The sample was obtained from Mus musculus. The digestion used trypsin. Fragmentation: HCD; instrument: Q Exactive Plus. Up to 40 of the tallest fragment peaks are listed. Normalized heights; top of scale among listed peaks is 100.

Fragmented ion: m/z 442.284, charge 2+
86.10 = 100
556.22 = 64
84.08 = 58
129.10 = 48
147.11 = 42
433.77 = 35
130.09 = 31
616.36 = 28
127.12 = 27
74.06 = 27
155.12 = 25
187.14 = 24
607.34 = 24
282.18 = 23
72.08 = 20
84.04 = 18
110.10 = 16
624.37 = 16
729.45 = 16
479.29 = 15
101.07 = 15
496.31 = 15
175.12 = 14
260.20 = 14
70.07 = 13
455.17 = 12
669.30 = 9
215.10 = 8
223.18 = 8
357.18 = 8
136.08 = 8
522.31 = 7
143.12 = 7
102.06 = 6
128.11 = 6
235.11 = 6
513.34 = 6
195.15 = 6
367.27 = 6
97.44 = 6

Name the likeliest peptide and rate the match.
(+26)-KLVEQLK [fairly confident]

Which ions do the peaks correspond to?
immonium V (72.08) | immonium E-H2O (84.04) | immonium K-NH3 (84.08) | immonium L/I (86.10) | immonium Q (101.07) | immonium E (102.06) | a1+ (127.12) | y1-H2O+ (129.10) | y1-NH3+ (130.09) | y1+ (147.11) | b1+ (155.12) | y2+ (260.20) | internal VEQ (357.18) | b3+ (367.27) | parent-NH3++ (433.77) | b4-NH3+ (479.29) | b4+ (496.31) | b5-NH3+ (607.34) | y5+ (616.36) | b5+ (624.37) | y6+ (729.45)

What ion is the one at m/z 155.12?
m/z 155.12 corresponds to b1+, i.e. the first residue (K), charge 1+.

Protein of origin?
Luc7-like protein 3 (Luc7l3, Q5SUF2), residues 160 to 166; number of other genes with the same peptide: 1.

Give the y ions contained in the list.
y1, y2, y5 and y6.